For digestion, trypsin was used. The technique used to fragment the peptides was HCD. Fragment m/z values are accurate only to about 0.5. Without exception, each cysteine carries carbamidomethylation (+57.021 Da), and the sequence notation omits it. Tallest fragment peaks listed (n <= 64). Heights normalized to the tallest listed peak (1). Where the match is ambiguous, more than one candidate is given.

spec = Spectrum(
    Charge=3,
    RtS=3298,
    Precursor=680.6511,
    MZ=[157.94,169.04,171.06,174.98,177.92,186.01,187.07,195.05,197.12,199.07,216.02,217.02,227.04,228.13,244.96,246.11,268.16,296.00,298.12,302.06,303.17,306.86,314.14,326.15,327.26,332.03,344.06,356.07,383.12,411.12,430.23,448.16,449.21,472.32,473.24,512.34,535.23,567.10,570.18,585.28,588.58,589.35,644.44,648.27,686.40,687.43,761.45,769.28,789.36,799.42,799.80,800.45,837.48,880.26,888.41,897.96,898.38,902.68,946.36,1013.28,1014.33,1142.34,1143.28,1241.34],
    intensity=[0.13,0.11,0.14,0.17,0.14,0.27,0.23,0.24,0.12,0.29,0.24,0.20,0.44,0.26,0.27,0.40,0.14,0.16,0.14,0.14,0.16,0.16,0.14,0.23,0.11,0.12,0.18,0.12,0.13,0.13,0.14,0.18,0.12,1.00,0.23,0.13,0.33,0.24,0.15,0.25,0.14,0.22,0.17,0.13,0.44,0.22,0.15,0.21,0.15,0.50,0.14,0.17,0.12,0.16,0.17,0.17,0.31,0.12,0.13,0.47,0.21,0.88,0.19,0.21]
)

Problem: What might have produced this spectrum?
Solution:
#1 HGDEQDSEDEVLTLPEVK - confident

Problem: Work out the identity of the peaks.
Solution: 195.05 -> b2; 246.11 -> y2; 411.12 -> a4; 472.32 -> y4; 473.24 -> y4 M+1; 567.10 -> b5; 585.28 -> y5; 686.40 -> y6; 687.43 -> y6 M+1; 769.28 -> b7; 799.42 -> y7; 880.26 -> b8-H2O; 897.96 -> b16^2+; 898.38 -> y8 or b8; 1013.28 -> b9; 1014.33 -> b9 M+1; 1142.34 -> b10; 1143.28 -> b10 M+1; 1241.34 -> b11